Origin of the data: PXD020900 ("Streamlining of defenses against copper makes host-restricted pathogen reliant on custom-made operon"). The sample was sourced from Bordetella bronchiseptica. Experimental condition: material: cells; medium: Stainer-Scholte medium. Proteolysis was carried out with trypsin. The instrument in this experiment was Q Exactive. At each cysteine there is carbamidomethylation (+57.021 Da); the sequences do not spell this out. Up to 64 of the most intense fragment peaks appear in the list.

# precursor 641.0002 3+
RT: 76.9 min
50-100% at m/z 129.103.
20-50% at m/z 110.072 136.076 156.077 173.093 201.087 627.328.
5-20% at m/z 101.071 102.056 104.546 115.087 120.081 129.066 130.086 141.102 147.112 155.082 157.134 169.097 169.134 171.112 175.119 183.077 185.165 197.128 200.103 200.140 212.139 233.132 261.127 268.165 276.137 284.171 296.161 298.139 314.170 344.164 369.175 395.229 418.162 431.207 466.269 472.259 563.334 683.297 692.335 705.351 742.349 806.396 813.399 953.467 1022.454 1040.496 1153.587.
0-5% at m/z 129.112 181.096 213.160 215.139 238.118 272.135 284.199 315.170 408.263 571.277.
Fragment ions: 156.077 is y1, 284.171 is y2, 431.207 is y3, 627.328 is y5, 742.349 is y6, 813.399 is y7, 571.277 is y11^2, 201.087 is b2, 314.170 is b3, 563.334 is y5-CH4SO, 183.077 is b2-H2O, 296.161 is b3-H2O, 395.229 is b4-H2O, 466.269 is b5-H2O, 102.056 is a1, 173.093 is a2, 200.103 is int(AGA), 284.199 is int(AIV), 298.139 is int(PAE), 344.164 is int(PVM[Oxidation]), 369.175 is int(PAEA), 472.259 is int(PVM[Oxidation]K), 110.072 is imm(H)
Putative peptide: EAIVAKPAEAGAADPVM[Oxidation]KH
Certainty: 99%
Modifications: oxidation on M17; Calculated monoisotopic mass: 1919.9775 Da; Error: +0.7 ppm; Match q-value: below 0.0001; Protein: Lon protease (lon_2, A0ABR4R9Y2); Protein's organism: Bordetella bronchiseptica; Residues the ladder does not order: E1-A2, V4-A8, E9-A12, P15-V16
Probable co-eluting peptide: KLSFTGSTEVGR (2+), giving 175.119 is y1, 705.351 is y7, 806.396 is y8, 953.467 is y9, 1040.496 is y10, 1153.587 is y11